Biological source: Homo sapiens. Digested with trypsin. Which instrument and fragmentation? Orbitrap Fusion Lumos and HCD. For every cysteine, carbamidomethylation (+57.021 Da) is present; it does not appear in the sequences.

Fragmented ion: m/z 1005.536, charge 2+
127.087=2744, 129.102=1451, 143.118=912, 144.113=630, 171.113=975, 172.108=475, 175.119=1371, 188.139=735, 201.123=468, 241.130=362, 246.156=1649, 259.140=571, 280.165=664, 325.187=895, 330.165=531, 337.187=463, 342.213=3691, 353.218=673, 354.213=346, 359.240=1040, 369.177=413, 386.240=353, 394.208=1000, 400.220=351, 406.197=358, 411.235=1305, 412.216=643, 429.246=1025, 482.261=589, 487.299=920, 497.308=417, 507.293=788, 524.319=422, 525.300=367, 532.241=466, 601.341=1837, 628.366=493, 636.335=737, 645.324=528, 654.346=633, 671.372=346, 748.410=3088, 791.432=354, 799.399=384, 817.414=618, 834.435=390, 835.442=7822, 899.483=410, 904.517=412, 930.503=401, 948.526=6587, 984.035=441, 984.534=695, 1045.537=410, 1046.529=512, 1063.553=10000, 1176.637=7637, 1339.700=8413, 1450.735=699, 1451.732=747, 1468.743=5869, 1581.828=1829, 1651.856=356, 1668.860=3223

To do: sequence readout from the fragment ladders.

The neutral mass is 2009.057 Da for the 2+ precursor at m/z 1005.536.

Reading from the C-terminal end, the y series starts at water plus a proton (19.018):
y1 175.119: +156.101 = R
y2 246.156: +71.037 = A
y3 359.240: +113.084 = L/I
y4 487.299: +128.059 = Q
y5 601.341: +114.042 = N
y6 748.410: +147.069 = F
y7 835.442: +87.032 = S
y8 948.526: +113.084 = L/I
y9 1063.553: +115.027 = D
y10 1176.637: +113.084 = L/I
y11 1339.700: +163.063 = Y
y12 1468.743: +129.043 = E
y13 1581.828: +113.085 = L/I
y14 1668.860: +87.032 = S
From the last y ion to the whole peptide (MH+): 341.20 = a stretch that the mass alone does not identify

The b series is read from the N-terminus and starts from a proton (1.007):
b2 171.113: +170.106 = a gap that fits A + V, or G + L/I (order open)
b3 342.213: +171.100 = K(+43.01)
b4 429.246: +87.033 = S
b6 671.372: +242.126 = a gap that fits E + L/I, or K + N (order open)
b7 834.435: +163.063 = Y

So far the sequence reads <170.106>K[Carbamyl]SLEYLDLSFNQLAR, with masses in place of the unread parts. I and L are not distinguished.

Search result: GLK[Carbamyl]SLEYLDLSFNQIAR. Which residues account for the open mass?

GL weighs 170.106, for the gap of 170.106.
Calculated mass 2009.058 Da; observed 2009.057 Da.

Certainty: 0.90
What each peak is: {"y1": 175.119, "y2": 246.156, "y3": 359.240, "y4": 487.299, "y5": 601.341, "y6": 748.410, "y7": 835.442, "y8": 948.526, "y9": 1063.553, "y10": 1176.637, "y11": 1339.700, "y12": 1468.743, "y13": 1581.828, "y14": 1668.860, "b2": 171.113, "b3": 342.213, "b4": 429.246, "b6": 671.372, "b7": 834.435, "y9-NH3": 1046.529, "y12-H2O": 1450.735, "b3-NH3": 325.187, "b4-H2O": 411.235, "b4-NH3": 412.216, "b5-H2O": 524.319, "b5-NH3": 525.300, "b6-NH3": 654.346, "b7-NH3": 817.414, "a2": 143.118, "SL internal": 201.123, "K[Carbamyl]S-H2O internal": 241.130, "K[Carbamyl]S internal": 259.140, "SLE internal": 330.165, "LEY internal": 406.197, "y12-H2O iso1": 1451.732}